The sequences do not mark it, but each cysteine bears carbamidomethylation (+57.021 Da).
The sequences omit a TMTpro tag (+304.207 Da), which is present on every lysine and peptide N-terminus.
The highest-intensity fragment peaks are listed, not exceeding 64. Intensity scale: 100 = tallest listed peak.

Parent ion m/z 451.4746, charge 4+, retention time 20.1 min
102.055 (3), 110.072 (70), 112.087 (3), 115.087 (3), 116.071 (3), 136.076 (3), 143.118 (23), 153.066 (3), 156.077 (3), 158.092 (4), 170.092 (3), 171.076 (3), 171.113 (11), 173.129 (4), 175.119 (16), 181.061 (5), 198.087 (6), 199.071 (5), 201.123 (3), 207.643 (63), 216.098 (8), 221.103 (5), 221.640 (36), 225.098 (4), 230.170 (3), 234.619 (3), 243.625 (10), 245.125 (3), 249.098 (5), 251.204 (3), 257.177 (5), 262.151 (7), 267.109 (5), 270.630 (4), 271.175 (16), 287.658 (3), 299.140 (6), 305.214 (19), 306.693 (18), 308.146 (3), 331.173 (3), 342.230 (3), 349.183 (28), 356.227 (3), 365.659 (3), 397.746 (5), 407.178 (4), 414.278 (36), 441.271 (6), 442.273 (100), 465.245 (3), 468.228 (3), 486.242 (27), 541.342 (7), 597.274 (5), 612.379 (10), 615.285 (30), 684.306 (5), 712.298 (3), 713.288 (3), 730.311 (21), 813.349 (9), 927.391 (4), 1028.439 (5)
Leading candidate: HVAVTNM[Oxidation]N[Deamidated]EHSSR
Reliability: very high, 99%
Mods: oxidation on M7 and deamidation on N8
Theoretical neutral mass: 1801.8702 Da
Error: -0.5 ppm
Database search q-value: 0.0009
Measured neutral mass: 1801.869 Da
Assigned peaks: immonium E = 102.055, immonium H = 110.072, immonium R-NH3 = 112.087, internal-VA-CO = 143.118, y1-NH3 = 158.092, internal-VA = 171.113, internal-VT-CO = 173.129, y1 = 175.119, internal-TN-H2O = 198.087, internal-VT = 201.123, internal-TN = 216.098, b1++ = 221.640, internal-HS = 225.098, y4-H2O++ = 234.619, y4++ = 243.625, y2-NH3 = 245.125, internal-EH-H2O = 249.098, y2 = 262.151, internal-EH = 267.109, b2++ = 271.175, y5-H2O++ = 299.140, whole tag = 305.214, b3++ = 306.693, y5++ = 308.146, y3-H2O = 331.173, y3 = 349.183, b4++ = 356.227, y6++ = 365.659, b5-H2O++ = 397.746, a1 = 414.278, b1 = 442.273, y4-H2O = 468.228, y4 = 486.242, b2 = 541.342, y5-H2O = 597.274, b3 = 612.379, y5 = 615.285, y6-H2O = 712.298, y6-NH3 = 713.288, y6 = 730.311, y7-CH4SO = 813.349, y8-CH4SO = 927.391, y9-CH4SO = 1028.439

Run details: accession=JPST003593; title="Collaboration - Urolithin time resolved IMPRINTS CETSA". In terms of species, the sample is from Homo sapiens. Conditions of this sample: strain: HEK293; material: cells; fraction: 2. Proteins were digested with trypsin. The instrument was Q Exactive, and the fragmentation method was HCD.